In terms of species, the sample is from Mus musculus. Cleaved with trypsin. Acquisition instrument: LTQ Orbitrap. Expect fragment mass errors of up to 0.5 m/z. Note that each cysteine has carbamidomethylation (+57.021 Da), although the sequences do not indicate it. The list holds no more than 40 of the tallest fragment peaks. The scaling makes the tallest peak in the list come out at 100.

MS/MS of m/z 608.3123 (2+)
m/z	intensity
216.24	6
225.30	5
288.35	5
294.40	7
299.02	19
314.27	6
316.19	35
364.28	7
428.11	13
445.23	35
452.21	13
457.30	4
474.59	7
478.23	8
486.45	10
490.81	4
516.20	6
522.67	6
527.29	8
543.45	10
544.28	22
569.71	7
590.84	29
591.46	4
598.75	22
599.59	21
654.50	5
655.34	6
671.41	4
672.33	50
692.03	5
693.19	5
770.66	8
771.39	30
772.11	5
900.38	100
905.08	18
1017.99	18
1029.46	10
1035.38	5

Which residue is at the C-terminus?
It is arginine (R).

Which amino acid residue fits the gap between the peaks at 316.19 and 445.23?
Gap 129.04: glutamate (E), residue mass 129.04.

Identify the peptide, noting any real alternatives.
WEEVQSYIR[Label:13C(6)]
How sure: very high, 99%

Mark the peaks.
y2 294.40, b2 316.19, b3-NH3 428.11, b3 445.23, y3 457.30, a4 516.20, y4-NH3 527.29, y4 or b4 544.28, y5 672.33, y6 771.39, y7 900.38, y8 1029.46, b8 1035.38

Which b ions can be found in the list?
b2, b3 and b8.

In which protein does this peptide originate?
Kinectin (Ktn1, Q61595), residues 500 to 508.

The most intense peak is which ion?
m/z 900.38 = y7; the last 7 residues (EVQSYIR), charge 1+.